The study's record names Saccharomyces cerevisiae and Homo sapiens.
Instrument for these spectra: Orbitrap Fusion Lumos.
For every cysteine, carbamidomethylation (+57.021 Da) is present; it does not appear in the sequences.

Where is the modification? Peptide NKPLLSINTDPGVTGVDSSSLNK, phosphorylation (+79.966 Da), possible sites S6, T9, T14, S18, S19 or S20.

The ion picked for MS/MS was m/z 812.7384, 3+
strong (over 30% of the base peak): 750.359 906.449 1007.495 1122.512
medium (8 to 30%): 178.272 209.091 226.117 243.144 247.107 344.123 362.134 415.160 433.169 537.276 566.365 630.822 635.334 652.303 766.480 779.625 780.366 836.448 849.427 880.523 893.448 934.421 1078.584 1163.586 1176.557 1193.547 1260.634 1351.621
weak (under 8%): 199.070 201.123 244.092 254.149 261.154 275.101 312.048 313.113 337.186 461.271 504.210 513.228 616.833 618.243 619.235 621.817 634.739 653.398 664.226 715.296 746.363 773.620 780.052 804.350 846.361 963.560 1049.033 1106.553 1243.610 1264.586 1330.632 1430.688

The site that agrees with b6 at 653.398, b7 at 766.480 and b8 at 880.523 is T9 and not S6. The assignment to T9 agrees with y13²⁺ at 630.822, y10 at 1007.495 and b10 at 1176.557, while the assignment to T14 does not. y7 at 750.359, y9 at 906.449 and y10 at 1007.495 can be matched with the modification on T9, but not with it on S18. The modification is placed on T9, which gives NKPLLSINT(ph)DPGVTGVDSSSLNK.

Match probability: 98%
What each peak is:
y2 +NK	261.154
y4 +SL	461.271
y6 +SS	635.334
y7 +D	750.359
y8 +V	849.427
y9 +G	906.449
y10 +T	1007.495
y11 +V	1106.553
y12 +G	1163.586
y13 +P	1260.634
y13²⁺	630.822
b2 +NK	243.144
b5 +PLL	566.365
b6 +S	653.398
b7 +I	766.480
b8 +N	880.523
b10 +T(ph)D	1176.557
b12 +PG	1330.632
y13-NH3	1243.610
y13-H2O²⁺	621.817
b2-NH3	226.117
b9-H3PO4	963.560
b10-H3PO4	1078.584
b12-H3PO4²⁺	616.833
int(LS)	201.123
int(PGV)	254.149